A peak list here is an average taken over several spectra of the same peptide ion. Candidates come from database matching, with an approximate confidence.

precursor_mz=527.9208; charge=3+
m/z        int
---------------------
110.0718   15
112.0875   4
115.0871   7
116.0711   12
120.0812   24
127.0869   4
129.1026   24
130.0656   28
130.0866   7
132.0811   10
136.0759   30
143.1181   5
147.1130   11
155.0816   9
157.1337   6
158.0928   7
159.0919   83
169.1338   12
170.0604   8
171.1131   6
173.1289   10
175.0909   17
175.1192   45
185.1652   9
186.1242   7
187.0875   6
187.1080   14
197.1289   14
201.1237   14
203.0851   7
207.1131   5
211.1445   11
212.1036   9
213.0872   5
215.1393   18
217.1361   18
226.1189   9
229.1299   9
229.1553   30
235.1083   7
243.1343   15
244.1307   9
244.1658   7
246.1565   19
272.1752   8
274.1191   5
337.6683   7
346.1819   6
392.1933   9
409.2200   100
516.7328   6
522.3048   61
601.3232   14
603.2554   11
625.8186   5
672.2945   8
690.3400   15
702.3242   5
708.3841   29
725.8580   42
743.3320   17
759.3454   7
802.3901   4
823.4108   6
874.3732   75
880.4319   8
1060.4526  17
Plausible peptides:
* MAERDVGDWLYAR 0.99
PTMs: none
Chemical formula: C69H104N20O21S
Monoisotopic mass: 1580.7406 Da
Share of listed intensity explained: 58%
Cleavages seen: 11 of 12
From protein: Exoribonuclease 2 (rnb, P30850)
Species: Escherichia coli
Residues the ladder does not order: R4-D5
Peak labels:
175.12  y1
246.16  y2
409.22  y3
522.30  y4
708.38  y5
823.41  y6
880.43  y7
625.82  y10^2
690.34  y11^2
725.86  y12^2
203.09  b2
603.26  b5
702.32  b6
759.35  b7
874.37  b8
1060.45  b9
158.09  y1-NH3
229.13  y2-NH3
392.19  y3-NH3
346.18  y5-NH3^2
175.09  a2
207.11  int. YA-CO
235.11  int. YA
112.09  R-NH3 immonium
136.08  Y immonium
159.09  W immonium

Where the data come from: Sample species: Escherichia coli. Acquired with HCD fragmentation.